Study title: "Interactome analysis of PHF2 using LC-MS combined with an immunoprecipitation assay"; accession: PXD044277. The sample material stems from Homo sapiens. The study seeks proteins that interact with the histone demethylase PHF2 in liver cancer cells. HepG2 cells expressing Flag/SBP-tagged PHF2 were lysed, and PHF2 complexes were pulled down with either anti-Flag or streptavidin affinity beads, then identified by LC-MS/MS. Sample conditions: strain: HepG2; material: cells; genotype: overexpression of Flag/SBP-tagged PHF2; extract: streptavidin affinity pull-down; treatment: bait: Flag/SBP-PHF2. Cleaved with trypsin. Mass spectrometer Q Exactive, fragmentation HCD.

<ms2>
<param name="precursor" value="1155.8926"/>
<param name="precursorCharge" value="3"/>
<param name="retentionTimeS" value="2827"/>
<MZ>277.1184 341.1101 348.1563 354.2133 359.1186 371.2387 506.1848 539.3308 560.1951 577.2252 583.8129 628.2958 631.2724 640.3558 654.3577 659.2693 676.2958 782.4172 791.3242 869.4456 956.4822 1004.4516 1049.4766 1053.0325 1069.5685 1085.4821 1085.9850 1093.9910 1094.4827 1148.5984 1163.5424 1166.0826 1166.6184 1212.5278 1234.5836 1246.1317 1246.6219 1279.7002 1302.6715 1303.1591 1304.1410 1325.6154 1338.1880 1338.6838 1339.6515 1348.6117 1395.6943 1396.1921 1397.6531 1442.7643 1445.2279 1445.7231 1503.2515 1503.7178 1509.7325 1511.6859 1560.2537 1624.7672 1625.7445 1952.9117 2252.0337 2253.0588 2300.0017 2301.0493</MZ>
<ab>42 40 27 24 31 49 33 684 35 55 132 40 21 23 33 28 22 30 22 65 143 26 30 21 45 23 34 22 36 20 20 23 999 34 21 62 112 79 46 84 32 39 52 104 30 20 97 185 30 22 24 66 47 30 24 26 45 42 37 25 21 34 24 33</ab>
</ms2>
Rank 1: AFENDVDALC[Carbamidomethyl]NLRD[Dehydrated]FFNYLPLSSQDPAPVR
Confidence in the match: moderate, 80%
What each peak is:
ion	m/z
y3	371.2387
y5	539.3308
y6	654.3577
y7	782.4172
y8	869.4456
y9	956.4822
y10	1069.5685
y11	1166.6184
y11²⁺	583.8129
y12	1279.7002
y12²⁺	640.3558
y13	1442.7643
y21²⁺	1246.1317
y22²⁺	1302.6715
y23²⁺	1338.1880
y24²⁺	1395.6943
y25²⁺	1445.2279
b3	348.1563
b5	577.2252
b6	676.2958
b7	791.3242
b18²⁺	1093.9910
y3-NH3	354.2133
y11-H2O	1148.5984
b5-NH3	560.1951
b6-NH3	659.2693
b18-NH3²⁺	1085.4821
b24-H2O²⁺	1397.6531
int(FE)	277.1184
int(END-H2O)	341.1101
int(END)	359.1186
int(PLSSQD)	628.2958
b18-NH3²⁺ iso1	1085.9850
y23²⁺ iso1	1338.6838
y24²⁺ iso1	1396.1921
y25²⁺ iso1	1445.7231